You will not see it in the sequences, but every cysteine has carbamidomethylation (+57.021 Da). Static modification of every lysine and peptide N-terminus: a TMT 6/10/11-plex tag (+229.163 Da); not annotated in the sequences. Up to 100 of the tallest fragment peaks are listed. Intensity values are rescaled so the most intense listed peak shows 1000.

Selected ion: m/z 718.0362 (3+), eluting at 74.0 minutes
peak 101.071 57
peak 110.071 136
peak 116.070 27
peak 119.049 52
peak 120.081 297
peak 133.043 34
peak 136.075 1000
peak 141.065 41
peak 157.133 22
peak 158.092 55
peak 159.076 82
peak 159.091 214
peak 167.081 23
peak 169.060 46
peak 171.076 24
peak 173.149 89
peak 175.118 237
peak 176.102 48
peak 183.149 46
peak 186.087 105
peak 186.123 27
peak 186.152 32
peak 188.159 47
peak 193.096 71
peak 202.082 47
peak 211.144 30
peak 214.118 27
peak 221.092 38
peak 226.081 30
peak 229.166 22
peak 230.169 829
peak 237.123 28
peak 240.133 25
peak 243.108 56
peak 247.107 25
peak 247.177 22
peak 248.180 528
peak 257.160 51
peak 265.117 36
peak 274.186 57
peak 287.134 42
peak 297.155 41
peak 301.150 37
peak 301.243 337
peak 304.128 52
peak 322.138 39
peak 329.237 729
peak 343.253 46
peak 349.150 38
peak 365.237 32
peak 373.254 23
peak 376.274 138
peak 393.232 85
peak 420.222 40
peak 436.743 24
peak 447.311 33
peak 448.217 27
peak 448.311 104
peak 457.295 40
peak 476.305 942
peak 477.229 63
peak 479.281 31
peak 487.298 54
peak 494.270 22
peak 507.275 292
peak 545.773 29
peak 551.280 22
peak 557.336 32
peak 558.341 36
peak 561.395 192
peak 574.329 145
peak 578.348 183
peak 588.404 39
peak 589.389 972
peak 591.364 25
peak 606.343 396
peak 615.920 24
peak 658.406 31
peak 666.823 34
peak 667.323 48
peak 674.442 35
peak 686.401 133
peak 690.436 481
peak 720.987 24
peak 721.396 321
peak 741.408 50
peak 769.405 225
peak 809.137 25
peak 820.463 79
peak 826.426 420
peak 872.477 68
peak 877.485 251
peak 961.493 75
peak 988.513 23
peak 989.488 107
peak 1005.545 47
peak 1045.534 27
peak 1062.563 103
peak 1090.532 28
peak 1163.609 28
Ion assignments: immonium Q 101.071; immonium F 120.081; immonium Y 136.075; y1-NH3 158.092; y1 175.118; intact tag 230.169; internal GQG 243.108; y2-NH3 257.160; y2 274.186; internal TGQ 287.134; internal SNV 301.150; internal GYT-H2O 304.128; internal GYT 322.138; internal FSN 349.150; a1 365.237; y3 373.254; b1 393.232; internal VFSN 448.217; a2 479.281; y4 487.298; y9-H2O^2 494.270; b2 507.275; y5 574.329; a3 578.348; b3 606.343; y6 721.396; a4 741.408; b4 769.405; y7 820.463; b5 826.426; y8 877.485; a6 961.493; y9-NH3 988.513; b6 989.488; y9 1005.545; y10-NH3 1045.534; y10 1062.563; b7 1090.532; y11 1163.609
Possible identities:
* YNVYGYTGQGVFSNVVR - 99%
Modifications: only the fixed ones
Bonds covered: 16 of 16
Measured neutral mass: 2151.087 Da
Stretches of unproven order: none

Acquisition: Species sampled: Mus musculus. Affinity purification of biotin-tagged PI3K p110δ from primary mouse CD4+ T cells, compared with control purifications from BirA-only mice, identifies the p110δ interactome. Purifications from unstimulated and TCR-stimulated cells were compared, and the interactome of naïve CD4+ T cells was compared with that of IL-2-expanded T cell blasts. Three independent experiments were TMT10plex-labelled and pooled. The sample: material: CD4+ T cell blasts; extract: streptavidin affinity purification; mixed: p110δ-AviTag vs control pull-down, unstimulated vs TCR-stimulated. Digest: trypsin. Data were collected with HCD fragmentation on Q Exactive Plus.